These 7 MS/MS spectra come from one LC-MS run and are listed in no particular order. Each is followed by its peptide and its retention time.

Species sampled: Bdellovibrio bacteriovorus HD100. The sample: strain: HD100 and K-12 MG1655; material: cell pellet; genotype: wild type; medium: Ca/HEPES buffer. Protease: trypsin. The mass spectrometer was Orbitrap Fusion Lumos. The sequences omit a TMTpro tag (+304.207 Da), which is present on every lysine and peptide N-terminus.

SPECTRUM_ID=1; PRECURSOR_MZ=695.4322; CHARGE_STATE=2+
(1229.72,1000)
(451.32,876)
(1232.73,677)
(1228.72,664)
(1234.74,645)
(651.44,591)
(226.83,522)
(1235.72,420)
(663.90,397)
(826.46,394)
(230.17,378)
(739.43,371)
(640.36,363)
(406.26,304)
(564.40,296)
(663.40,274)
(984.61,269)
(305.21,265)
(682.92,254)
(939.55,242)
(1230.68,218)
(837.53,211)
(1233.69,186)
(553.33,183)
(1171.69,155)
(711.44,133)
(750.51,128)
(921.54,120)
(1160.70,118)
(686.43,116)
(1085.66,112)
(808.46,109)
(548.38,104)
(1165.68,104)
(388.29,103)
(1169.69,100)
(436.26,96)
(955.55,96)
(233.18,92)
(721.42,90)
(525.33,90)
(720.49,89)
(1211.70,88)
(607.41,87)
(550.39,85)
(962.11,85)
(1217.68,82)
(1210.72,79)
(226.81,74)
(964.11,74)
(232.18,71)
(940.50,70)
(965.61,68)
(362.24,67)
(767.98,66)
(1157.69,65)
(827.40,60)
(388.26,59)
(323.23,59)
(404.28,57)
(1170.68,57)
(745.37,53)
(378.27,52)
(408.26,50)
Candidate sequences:
1) TFSVSLK (firm)
Peaks accounted for:
  305.21 intact tag
  378.27 a1
  406.26 b1
  451.32 y1
  525.33 a2
  553.33 b2
  564.40 y2
  640.36 b3
  651.44 y3
  686.43 parent-H2O^2+
  711.44 a4
  721.42 b4-H2O
  739.43 b4
  750.51 y4
  808.46 b5-H2O
  826.46 b5
  837.53 y5
  921.54 b6-H2O
  939.55 b6
  984.61 y6
RT: 69.1 min

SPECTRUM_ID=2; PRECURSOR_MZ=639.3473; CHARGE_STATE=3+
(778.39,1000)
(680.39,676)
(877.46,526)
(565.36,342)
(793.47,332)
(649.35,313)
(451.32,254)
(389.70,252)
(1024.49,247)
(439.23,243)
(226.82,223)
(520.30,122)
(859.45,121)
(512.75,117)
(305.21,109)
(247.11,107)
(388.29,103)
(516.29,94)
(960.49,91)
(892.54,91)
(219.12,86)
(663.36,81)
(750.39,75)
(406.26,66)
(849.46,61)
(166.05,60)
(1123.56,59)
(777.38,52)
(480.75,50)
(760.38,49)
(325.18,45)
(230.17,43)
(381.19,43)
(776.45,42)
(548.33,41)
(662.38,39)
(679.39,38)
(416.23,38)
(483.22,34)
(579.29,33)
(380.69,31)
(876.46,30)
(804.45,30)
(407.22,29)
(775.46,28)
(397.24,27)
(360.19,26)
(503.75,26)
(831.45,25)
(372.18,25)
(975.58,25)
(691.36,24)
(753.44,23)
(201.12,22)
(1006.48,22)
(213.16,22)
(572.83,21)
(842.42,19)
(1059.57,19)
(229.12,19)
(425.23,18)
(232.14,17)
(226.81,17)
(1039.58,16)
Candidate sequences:
1) TNEEVM[Oxidation]VIDNK (firm)
Peaks accounted for:
  201.12 EV-CO internal
  213.16 VI internal
  219.12 VM[Oxidation]-CO internal
  229.12 EV internal
  247.11 VM[Oxidation] internal
  305.21 intact tag
  360.19 M[Oxidation]VI internal
  397.24 y4^2+
  406.26 b1
  451.32 y1
  520.30 b2
  548.33 y2-NH3
  565.36 y2
  649.35 b3
  662.38 y3-H2O
  663.36 y3-NH3
  680.39 y3
  750.39 a4
  760.38 b4-H2O
  775.46 y4-H2O
  776.45 y4-NH3
  778.39 b4
  793.47 y4
  849.46 a5
  859.45 b5-H2O
  877.46 b5
  892.54 y5
  960.49 b6-CH4SO
  975.58 y6-CH4SO
  1006.48 b6-H2O
  1024.49 b6
  1039.58 y6
  1059.57 b7-CH4SO
  1123.56 b7
RT: 55.1 min

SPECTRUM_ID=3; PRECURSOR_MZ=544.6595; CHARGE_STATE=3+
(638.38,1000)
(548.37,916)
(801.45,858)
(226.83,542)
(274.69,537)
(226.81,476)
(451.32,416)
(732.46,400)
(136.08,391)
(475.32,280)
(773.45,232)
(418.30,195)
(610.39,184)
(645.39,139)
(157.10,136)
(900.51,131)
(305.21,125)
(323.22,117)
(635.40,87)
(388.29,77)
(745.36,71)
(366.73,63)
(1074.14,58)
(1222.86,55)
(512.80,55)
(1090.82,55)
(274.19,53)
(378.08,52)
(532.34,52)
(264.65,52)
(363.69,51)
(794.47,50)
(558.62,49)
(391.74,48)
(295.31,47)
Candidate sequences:
1) LGYYVPSPK (firm)
Peaks accounted for:
  136.08 immonium Y
  274.69 y2^2+
  305.21 intact tag
  366.73 y4^2+
  418.30 b1
  451.32 y1
  475.32 b2
  548.37 y2
  610.39 a3
  635.40 y3
  638.38 b3
  732.46 y4
  773.45 a4
  801.45 b4
  900.51 b5
RT: 70.6 min

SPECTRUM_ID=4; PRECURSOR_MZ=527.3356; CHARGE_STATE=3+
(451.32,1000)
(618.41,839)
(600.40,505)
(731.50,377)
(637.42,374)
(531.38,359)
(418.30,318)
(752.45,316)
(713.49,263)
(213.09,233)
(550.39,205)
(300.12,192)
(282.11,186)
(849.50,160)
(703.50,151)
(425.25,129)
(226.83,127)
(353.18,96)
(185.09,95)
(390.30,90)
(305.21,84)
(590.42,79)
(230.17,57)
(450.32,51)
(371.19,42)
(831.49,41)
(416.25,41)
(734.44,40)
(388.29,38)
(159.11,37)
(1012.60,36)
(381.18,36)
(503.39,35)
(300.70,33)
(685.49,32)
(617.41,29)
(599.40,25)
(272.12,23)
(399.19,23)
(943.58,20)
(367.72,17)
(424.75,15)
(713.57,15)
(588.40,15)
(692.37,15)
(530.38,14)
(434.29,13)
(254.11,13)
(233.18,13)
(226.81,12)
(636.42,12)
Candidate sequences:
1) LLSLPDSVK (firm)
Peaks accounted for:
  185.09 PD-CO internal
  213.09 PD internal
  282.11 PDS-H2O internal
  300.12 PDS internal
  305.21 intact tag
  367.72 y4-H2O^2+
  390.30 a1
  399.19 PDSV internal
  416.25 y5-H2O^2+
  418.30 b1
  425.25 y5^2+
  434.29 y1-NH3
  451.32 y1
  503.39 a2
  531.38 b2
  550.39 y2
  590.42 a3
  600.40 b3-H2O
  618.41 b3
  637.42 y3
  703.50 a4
  713.49 b4-H2O
  731.50 b4
  734.44 y4-H2O
  752.45 y4
  831.49 y5-H2O
  849.50 y5
  943.58 b6
  1012.60 b7-H2O
RT: 81.2 min

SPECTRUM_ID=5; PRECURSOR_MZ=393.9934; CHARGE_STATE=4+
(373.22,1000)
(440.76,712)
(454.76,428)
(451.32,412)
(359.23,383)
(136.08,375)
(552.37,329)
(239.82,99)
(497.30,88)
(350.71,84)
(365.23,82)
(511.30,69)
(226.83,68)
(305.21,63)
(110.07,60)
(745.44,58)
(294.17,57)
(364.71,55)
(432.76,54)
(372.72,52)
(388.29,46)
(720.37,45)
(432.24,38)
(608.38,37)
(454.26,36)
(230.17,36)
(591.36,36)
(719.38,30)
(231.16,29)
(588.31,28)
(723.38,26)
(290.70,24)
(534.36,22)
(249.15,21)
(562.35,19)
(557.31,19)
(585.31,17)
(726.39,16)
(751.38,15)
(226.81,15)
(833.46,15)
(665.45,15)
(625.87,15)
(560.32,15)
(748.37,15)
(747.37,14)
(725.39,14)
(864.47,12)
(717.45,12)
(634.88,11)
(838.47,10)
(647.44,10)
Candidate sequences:
1) RFHYLTK (firm)
Peaks accounted for:
  110.07 immonium H
  136.08 immonium Y
  231.16 b1^2+
  249.15 b3^3+
  305.21 intact tag
  364.71 b3-NH3^2+
  373.22 b3^2+
  451.32 y1
  454.76 b4^2+
  511.30 b5^2+
  534.36 y2-H2O
  552.37 y2
  591.36 b2-NH3
  608.38 b2
  647.44 y3-H2O
  665.45 y3
  717.45 a3
  745.44 b3
RT: 48.7 min

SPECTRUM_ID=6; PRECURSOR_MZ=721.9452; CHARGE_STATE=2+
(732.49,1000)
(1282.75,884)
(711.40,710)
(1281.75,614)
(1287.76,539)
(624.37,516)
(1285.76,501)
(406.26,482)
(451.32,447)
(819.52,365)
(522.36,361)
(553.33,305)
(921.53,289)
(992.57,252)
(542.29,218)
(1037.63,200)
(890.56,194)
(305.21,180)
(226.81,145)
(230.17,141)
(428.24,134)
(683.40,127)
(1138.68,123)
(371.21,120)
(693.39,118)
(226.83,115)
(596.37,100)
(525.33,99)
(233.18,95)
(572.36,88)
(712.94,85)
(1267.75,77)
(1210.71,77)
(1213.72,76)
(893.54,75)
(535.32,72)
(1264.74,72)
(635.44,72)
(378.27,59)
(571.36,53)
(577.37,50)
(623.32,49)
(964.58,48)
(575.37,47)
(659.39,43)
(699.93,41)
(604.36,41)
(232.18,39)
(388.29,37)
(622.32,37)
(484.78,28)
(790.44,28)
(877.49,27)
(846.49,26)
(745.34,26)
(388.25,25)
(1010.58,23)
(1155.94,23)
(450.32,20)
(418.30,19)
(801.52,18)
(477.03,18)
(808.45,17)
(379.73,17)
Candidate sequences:
1) TFASPLAK (firm)
Peaks accounted for:
  305.21 intact tag
  378.27 a1
  406.26 b1
  451.32 y1
  522.36 y2
  525.33 a2
  535.32 b2-H2O
  553.33 b2
  596.37 a3
  624.37 b3
  635.44 y3
  683.40 a4
  693.39 b4-H2O
  711.40 b4
  712.94 parent-H2O^2+
  732.49 y4
  790.44 b5-H2O
  808.45 b5
  819.52 y5
  890.56 y6
  893.54 a6
  921.53 b6
  964.58 a7
  992.57 b7
  1037.63 y7
RT: 65.6 min

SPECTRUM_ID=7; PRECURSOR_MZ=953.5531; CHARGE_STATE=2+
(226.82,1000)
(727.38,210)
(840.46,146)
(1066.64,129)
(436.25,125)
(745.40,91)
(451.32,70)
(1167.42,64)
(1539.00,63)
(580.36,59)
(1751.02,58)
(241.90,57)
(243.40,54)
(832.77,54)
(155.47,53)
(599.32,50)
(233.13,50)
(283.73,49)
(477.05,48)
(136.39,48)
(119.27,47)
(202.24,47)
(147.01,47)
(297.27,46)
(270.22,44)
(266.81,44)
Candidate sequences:
1) MYQLPYLLEK (firm)
Peaks accounted for:
  436.25 b1
  451.32 y1
  580.36 y2
  599.32 b2
  727.38 b3
  840.46 b4
  1066.64 y6
RT: 87.3 min